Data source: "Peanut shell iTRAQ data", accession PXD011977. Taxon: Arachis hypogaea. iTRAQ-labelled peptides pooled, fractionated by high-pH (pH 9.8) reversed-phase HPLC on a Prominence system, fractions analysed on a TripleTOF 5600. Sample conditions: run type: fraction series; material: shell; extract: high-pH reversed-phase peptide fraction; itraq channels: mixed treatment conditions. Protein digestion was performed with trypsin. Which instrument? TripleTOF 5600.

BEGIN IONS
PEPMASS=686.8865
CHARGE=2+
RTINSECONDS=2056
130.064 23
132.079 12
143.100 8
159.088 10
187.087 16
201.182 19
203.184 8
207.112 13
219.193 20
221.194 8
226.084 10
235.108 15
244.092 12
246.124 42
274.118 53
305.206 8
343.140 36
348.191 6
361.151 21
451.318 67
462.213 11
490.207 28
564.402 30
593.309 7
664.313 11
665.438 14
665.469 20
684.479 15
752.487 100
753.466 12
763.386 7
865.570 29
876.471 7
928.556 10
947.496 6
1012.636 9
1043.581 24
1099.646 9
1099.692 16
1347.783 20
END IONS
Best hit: SWSFISTLK[iTRAQ8plex] - 99%
PTMs: an iTRAQ 8-plex tag on K9 | Precursor error: -8.8 ppm | Explained intensity: 56% | Observed mass: 1371.758 Da | Residues the ladder does not order: S1-W2, S6-T7
Peaks accounted for:
451.318	y1
564.402	y2
752.487	y4
865.570	y5
1012.636	y6
274.118	b2
361.151	b3
343.140	b3-H2O
490.207	b4-H2O
246.124	a2
207.112	internal SF-CO
235.108	internal SF
348.191	internal SFI